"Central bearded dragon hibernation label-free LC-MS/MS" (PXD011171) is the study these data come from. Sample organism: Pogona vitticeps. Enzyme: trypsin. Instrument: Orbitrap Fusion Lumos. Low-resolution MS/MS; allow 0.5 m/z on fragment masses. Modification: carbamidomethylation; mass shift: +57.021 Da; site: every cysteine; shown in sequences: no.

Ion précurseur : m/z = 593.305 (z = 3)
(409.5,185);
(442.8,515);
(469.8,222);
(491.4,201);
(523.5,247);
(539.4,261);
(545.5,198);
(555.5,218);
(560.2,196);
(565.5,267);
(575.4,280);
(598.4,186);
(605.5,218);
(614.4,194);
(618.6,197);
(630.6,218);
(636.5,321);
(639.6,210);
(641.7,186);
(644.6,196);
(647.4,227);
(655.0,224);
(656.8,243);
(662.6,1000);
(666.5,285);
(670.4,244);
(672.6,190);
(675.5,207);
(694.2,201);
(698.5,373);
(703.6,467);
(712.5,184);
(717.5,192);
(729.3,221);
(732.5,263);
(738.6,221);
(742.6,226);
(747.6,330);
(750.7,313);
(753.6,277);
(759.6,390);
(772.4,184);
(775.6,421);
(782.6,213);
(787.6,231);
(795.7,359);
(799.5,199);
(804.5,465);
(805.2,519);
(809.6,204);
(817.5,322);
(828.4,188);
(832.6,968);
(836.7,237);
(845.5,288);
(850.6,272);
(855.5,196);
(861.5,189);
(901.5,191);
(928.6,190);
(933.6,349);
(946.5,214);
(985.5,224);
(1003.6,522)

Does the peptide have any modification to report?
No, none.

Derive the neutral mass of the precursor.
The expression (m/z − 1.00728) × 3 evaluates to 1776.893 Da.

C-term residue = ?
K, lysine.

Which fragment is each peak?
- 491.4: y4
- 662.6: y6
- 775.6: y7
- 832.6: y8
- 933.6: y9
- 747.6: y13²⁺
- 804.5: y14²⁺
- 698.5: b6
- 845.5: b7
- 946.5: b8
- 1003.6: b9
- 644.6: b12²⁺
- 670.4: a6

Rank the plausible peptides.
GLNERQFTGLGNCIAK
Estimated probability: 99%

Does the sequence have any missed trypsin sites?
1 skipped, after R5.

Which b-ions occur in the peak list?
b6, b7, b8, b9 and b12.